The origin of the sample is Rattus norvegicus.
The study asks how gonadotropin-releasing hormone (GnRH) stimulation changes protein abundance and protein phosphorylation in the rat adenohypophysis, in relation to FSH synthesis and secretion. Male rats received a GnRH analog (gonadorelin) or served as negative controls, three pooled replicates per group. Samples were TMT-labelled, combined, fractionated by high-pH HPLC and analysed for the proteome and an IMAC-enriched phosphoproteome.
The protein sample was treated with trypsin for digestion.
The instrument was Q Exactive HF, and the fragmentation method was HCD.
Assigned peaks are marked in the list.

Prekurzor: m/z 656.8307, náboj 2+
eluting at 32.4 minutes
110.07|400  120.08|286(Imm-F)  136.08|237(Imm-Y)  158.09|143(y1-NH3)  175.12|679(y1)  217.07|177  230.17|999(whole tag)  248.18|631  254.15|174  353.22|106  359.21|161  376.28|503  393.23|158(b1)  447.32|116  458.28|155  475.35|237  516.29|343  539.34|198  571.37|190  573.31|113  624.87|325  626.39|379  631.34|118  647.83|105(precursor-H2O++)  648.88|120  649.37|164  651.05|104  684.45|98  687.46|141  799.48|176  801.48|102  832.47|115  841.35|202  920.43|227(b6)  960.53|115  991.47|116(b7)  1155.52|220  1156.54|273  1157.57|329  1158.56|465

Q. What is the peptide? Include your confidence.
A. (+229.16)-YYGYSGAFR (0.99)